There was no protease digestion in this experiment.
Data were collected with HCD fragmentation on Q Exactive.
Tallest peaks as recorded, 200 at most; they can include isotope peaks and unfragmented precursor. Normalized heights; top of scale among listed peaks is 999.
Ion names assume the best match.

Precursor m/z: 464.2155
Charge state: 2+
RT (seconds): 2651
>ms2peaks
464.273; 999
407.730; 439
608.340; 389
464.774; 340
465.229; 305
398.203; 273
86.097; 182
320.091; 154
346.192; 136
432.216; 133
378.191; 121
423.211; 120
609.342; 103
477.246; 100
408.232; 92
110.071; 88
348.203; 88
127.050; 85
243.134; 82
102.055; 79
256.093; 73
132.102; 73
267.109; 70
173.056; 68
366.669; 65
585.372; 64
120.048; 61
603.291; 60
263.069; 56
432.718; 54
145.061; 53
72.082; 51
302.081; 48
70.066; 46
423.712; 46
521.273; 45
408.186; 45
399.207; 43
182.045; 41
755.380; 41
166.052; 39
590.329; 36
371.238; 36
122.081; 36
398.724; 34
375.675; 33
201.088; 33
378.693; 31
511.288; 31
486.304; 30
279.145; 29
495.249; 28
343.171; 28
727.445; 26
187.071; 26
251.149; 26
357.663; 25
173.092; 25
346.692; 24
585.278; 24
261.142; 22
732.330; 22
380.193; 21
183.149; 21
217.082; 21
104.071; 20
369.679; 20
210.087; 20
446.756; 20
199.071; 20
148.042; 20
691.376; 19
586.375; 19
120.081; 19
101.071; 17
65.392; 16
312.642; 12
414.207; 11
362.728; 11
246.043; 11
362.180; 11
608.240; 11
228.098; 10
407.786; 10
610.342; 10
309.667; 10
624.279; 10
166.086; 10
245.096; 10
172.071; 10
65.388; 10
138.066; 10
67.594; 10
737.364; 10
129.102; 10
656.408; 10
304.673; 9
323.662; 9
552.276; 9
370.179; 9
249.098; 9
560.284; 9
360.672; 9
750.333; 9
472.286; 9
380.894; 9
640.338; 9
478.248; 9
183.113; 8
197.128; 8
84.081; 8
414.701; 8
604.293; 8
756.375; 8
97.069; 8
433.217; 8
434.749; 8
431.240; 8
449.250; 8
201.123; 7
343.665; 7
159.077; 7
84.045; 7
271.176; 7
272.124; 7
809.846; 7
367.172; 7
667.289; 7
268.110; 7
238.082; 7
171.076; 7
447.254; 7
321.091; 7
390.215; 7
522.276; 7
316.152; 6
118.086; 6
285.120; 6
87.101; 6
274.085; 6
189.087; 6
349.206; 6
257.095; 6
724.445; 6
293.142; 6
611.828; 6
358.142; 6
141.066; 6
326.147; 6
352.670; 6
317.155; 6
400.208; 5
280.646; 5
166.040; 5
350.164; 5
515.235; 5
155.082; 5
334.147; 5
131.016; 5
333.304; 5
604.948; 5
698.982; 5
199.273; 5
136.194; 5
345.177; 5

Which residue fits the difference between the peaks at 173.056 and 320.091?
The residue matching the gap of 147.035 is methionine (M) with oxidation, residue mass 147.035.

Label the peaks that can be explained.
imm P = 70.07, imm E-18 = 84.05, imm L/I = 86.10, imm L/I isotope = 87.10, imm E = 102.06, imm H = 110.07, y(1) = 132.10, a(2) = 145.06, b(2) = 173.06, y(2)-18 = 243.13, b(3)-64 = 256.09, b(3)-64 isotope = 257.10, y(2) = 261.14, b(3)-18 = 302.08, y(5)(2+) = 304.67, b(3) = 320.09, b(3) isotope = 321.09, b(6)(2+) = 334.15, y(6)-64(2+) = 346.19, y(6)-64(2+) isotope = 346.69, int. PIH = 348.20, int. PIH isotope = 349.21, y(6)(2+) = 378.19, y(6)(2+) isotope = 378.69, y(3)-18 = 380.19, y(3) = 398.20, y(3) isotope = 399.21, y(3) 2nd isotope = 400.21, parent-64(2+) = 432.22, parent-64(2+) isotope = 432.72, parent-64(2+) 2nd isotope = 433.22, int. PIHE = 477.25, int. PIHE isotope = 478.25, y(4) = 511.29, y(5)-18 = 590.33, b(6)-64 = 603.29, b(6)-64 isotope = 604.29, y(5) = 608.34, y(5) isotope = 609.34, y(5) 2nd isotope = 610.34, b(6) = 667.29, y(6)-64 = 691.38, b(7)-64 = 732.33, y(6)-18 = 737.36, y(6) = 755.38

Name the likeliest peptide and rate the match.
GDM[+15.9949]PIHEL, almost certain